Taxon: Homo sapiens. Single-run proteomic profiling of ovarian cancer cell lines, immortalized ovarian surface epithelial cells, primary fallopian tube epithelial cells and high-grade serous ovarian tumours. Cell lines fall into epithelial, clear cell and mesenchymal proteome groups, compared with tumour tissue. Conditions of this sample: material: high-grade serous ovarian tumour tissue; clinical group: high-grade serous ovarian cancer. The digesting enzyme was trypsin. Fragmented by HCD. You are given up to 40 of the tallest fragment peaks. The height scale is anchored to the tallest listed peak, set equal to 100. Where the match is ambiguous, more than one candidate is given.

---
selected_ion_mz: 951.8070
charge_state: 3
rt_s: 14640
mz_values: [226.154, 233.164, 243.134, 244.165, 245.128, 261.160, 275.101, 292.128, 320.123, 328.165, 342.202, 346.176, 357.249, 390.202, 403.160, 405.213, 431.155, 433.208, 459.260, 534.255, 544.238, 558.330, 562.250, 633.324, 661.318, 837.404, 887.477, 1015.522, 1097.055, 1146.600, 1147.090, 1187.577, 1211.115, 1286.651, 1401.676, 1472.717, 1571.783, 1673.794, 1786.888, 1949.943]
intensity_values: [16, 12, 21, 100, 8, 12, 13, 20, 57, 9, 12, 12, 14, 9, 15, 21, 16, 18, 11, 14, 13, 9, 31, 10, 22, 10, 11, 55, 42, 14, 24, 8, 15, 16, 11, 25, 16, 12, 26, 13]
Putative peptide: N(deam)GFLEVYPFTLVADVNADRNMEIPK (confidence 99%)
Mods: deamidation on N1
Elemental formula: C129H197N31O40S
Theoretical neutral mass: 2852.4055 Da
Precursor error: -2.2 ppm
Share of listed intensity explained: 82%
Organism: Homo sapiens
Neutral mass: 2852.399 Da
Residues whose order the peaks leave open: N1-F3, P8-L11, N16-D18, R19-E22, P24-K25
Peak assignments:
- y2-H2O, 226.15
- int(FL-CO), 233.16
- int(LE), 243.13
- y2, 244.17
- int(PF), 245.13
- int(FL), 261.16
- a3, 292.13
- b3, 320.12
- int(PFT-H2O), 328.17
- int(LEV), 342.20
- int(PFT), 346.18
- y3, 357.25
- int(FLE), 390.20
- a4, 405.21
- b4, 433.21
- int(PFTL), 459.26
- a5, 534.26
- b5-H2O, 544.24
- int(PFTLV), 558.33
- b5, 562.25
- a6, 633.32
- b6, 661.32
- y7, 887.48
- y18²⁺, 1015.52
- y19²⁺, 1097.06
- y10, 1187.58
- y21²⁺, 1211.12
- y11, 1286.65
- y12, 1401.68
- y13, 1472.72
- y14, 1571.78